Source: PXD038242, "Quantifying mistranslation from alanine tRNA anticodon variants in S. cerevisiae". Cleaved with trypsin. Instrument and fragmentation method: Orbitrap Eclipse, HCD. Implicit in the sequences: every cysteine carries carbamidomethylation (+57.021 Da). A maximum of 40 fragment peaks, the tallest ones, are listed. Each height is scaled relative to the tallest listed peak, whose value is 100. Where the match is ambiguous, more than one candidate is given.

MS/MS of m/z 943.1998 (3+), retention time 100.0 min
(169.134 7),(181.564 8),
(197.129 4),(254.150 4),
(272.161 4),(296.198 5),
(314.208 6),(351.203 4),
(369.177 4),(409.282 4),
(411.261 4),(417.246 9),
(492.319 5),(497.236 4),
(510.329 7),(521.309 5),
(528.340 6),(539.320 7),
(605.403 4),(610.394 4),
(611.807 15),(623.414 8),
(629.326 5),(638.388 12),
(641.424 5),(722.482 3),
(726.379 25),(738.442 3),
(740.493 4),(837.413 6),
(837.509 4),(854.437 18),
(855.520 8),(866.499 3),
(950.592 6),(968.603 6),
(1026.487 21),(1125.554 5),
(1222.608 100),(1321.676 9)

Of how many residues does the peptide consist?
26 residues.

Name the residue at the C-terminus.
Arginine (R)

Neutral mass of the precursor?
2826.578 Da, which is the difference m/z − 1.00728 multiplied by 3.

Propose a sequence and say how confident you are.
VLTLTLVDLPGLTK(ac)VPVGDQPPDIER
Chance of being right: 99%

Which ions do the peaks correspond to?
y11 at 1222.61; y6 at 726.38; y9 at 1026.49; y7 at 854.44; y11++ at 611.81; int. PGLTK(ac)V at 638.39; y3 at 417.25; y12 at 1321.68; b6-H2O at 623.41; b8 at 855.52; int. PGLTK(ac) at 539.32; b5-H2O at 510.33; int. VP-CO at 169.13; b3 at 314.21; b9 at 968.60; b9-H2O at 950.59; b5 at 528.34; y7-NH3 at 837.41; b3-H2O at 296.20; b6 at 641.42; y10 at 1125.55; y5 at 629.33; int. TK(ac) at 272.16; int. PVGD at 369.18; b8-H2O at 837.51; b4-H2O at 409.28; b7 at 740.49; int. PVGDQ at 497.24; int. VP at 197.13; int. PVG at 254.15; b7-H2O at 722.48

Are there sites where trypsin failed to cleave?
None were missed.

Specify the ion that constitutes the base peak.
The signal at m/z 1222.608 corresponds to y11, namely the last 11 residues (PVGDQPPDIER), charge 1+.